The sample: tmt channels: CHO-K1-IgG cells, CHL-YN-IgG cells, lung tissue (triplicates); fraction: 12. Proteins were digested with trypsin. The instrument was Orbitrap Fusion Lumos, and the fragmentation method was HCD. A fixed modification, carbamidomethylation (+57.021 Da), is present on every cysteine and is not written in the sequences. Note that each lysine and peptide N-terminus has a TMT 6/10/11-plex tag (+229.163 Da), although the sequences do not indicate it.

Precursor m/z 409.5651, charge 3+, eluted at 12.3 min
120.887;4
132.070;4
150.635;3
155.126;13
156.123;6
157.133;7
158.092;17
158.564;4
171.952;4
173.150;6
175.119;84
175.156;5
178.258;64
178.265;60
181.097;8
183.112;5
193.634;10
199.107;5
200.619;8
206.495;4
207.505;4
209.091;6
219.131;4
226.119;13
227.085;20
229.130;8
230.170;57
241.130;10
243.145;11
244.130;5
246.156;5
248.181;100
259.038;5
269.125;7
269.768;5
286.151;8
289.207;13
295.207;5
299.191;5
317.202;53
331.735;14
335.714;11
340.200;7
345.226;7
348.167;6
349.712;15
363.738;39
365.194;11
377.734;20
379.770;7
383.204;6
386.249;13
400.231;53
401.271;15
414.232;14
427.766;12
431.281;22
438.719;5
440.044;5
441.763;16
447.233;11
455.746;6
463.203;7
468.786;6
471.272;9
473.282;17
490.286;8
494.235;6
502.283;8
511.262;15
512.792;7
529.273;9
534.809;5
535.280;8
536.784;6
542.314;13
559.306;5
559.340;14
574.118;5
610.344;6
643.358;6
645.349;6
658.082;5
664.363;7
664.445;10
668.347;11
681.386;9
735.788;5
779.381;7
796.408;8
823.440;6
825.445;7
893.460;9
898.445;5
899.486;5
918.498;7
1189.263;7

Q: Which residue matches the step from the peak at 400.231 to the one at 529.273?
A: Here the gap is 129.042, a match for glutamate (E) with its residue mass of 129.043.

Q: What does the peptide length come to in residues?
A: Residues: 8.

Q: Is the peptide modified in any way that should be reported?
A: Nope.

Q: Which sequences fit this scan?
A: SPQREPQR
Confidence in the match: 98%

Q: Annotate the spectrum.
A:
158.092 → y1-NH3
175.119 → y1
200.619 → y3^2+
229.130 → y5^3+
230.170 → whole tag
286.151 → y2-NH3
289.207 → a1
317.202 → b1
349.712 → b4^2+
383.204 → y3-NH3
400.231 → y3
414.232 → b5^2+
447.233 → y7-NH3^2+
455.746 → y7^2+
511.262 → y4-H2O
529.273 → y4
542.314 → b3
668.347 → y5-NH3
681.386 → b4-NH3
796.408 → y6-NH3
893.460 → y7-NH3